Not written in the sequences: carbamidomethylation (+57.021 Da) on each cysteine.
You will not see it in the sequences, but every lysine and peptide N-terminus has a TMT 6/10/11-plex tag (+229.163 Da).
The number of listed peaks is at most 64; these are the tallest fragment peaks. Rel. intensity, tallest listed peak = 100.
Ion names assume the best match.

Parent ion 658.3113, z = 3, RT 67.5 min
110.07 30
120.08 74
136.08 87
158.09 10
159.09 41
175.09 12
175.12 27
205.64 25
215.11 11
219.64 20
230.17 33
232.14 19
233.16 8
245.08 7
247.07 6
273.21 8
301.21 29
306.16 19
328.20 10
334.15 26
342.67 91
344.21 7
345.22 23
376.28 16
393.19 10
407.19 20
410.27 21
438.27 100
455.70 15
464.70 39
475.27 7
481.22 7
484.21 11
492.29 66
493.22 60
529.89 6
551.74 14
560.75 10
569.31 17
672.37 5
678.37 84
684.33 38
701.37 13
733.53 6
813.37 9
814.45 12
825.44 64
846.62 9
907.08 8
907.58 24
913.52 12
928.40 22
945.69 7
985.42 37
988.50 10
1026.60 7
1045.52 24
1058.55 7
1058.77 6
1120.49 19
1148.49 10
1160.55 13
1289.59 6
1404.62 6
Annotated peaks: 175.12 y1 | 232.14 y2 | 345.22 y3 | 492.29 y4 | 678.37 y5 | 825.44 y6 | 988.50 y7 | 1045.52 y8 | 1160.55 y9 | 1289.59 y10 | 1404.62 y11 | 301.21 b1 | 438.27 b2 | 219.64 b2^2 | 569.31 b3 | 684.33 b4 | 342.67 b4^2 | 813.37 b5 | 407.19 b5^2 | 928.40 b6 | 464.70 b6^2 | 985.42 b7 | 493.22 b7^2 | 1148.49 b8 | 158.09 y1-NH3 | 215.11 y2-NH3 | 328.20 y3-NH3 | 475.27 y4-NH3 | 455.70 b6-H2O^2 | 484.21 b7-H2O^2 | 273.21 a1 | 410.27 a2 | 1120.49 a8 | 245.08 internal DE | 247.07 internal MD | 306.16 internal FW-CO | 334.15 internal FW | 481.22 internal FWF | 110.07 immonium H | 120.08 immonium F | 136.08 immonium Y | 159.09 immonium W | 230.17 tag ion
Matches: {"AHMDEDGYFWFLGR": "99%"}
Precursor mass error: -1.0 ppm
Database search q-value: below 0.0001
Protein: Acyl-coenzyme A synthetase ACSM5, mitochondrial (Acsm5, Q8BGA8)
Protein's organism: Mus musculus
Order taken from the database: none

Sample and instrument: The sample comes from Mus musculus. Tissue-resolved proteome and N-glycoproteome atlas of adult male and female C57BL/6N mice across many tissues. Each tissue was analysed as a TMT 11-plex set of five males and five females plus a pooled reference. Proteolytic enzyme: trypsin. Fragmentation by HCD; spectra measured on Orbitrap Exploris 240.